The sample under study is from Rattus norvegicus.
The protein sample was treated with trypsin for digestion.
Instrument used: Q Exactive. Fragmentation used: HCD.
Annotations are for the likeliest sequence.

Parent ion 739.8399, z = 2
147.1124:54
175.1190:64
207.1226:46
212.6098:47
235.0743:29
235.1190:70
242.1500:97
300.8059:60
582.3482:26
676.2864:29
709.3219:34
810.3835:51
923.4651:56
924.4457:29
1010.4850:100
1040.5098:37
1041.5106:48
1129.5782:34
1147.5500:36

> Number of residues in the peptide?
Length: 13 residues.

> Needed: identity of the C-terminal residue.
R = arginine.

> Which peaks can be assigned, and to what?
y1 at 175.1190; y6 at 709.3219; y7 at 810.3835; y8 at 923.4651; y9 at 1010.4850; y10 at 1147.5500; b2 at 235.0743

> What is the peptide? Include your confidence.
M(+15.99)SPHSLTC(+57.02)VTSSR
Certainty: almost certain, 99%

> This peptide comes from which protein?
Glycine cleavage system P protein (Gldc, A0A8I6AWV3), residues 939 to 951; the same sequence is also encoded elsewhere (other genes: 1).